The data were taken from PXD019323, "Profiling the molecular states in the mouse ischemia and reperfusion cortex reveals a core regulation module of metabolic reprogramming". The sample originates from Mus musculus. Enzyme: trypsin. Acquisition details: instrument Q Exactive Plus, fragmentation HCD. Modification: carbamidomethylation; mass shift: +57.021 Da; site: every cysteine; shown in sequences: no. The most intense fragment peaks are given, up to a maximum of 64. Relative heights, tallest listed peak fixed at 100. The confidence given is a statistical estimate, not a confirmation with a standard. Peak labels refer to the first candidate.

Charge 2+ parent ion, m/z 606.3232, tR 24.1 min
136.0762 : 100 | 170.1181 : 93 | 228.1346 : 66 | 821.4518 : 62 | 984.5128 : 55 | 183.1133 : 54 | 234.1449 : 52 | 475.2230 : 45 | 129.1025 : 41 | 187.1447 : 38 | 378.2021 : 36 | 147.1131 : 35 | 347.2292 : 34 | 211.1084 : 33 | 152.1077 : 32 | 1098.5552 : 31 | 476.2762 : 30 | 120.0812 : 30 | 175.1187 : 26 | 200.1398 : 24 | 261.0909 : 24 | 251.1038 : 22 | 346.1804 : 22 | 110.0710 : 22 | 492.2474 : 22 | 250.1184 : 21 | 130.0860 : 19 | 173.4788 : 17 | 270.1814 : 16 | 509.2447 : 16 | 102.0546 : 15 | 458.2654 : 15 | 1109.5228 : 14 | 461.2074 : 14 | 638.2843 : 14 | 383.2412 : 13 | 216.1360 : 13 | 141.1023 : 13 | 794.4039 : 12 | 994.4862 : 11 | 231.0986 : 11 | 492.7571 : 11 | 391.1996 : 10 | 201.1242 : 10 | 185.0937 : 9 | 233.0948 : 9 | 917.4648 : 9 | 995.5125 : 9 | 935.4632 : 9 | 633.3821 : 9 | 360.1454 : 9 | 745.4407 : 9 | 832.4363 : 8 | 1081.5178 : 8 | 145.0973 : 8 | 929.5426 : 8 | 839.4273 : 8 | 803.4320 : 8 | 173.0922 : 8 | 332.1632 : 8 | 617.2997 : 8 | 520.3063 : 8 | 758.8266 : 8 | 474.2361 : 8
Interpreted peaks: y1 +K = 147.1131, y2 +S = 234.1449, y3 +L = 347.2292, y4 +E = 476.2762, y6 +K[+86.0368]M = 821.4518, y7 +Y = 984.5128, y7^2+ = 492.7571, y8 +N = 1098.5552, b2 +LN = 228.1346, b3 +Y = 391.1996, y1-H2O = 129.1025, y1-NH3 = 130.0860, y2-H2O = 216.1360, y4-H2O = 458.2654, y6-H2O = 803.4320, y8-NH3 = 1081.5178, b2-NH3 = 211.1084, a2 = 200.1398, int(LS-H2O) = 183.1133, int(LS) = 201.1242, int(ME-CO) = 233.0948, int(ME) = 261.0909, int(K[+86.0368]M) = 346.1804, int(YK[+86.0368]) = 378.2021, int(MELS) = 461.2074, int(K[+86.0368]ME) = 475.2230, int(NYK[+86.0368]) = 492.2474, int(YK[+86.0368]M) = 509.2447, int(YK[+86.0368]ME) = 638.2843, E immonium = 102.0546, Y immonium = 136.0762
Peptide candidates:
  LNYK[+86.0368]MELSK: 0.90
Theoretical neutral mass: 1210.6268 Da; Precursor error: +4.2 ppm; Matched intensity: 64%; Bond coverage: 7 of 8; Order not fixed by the main ion series: K4-M5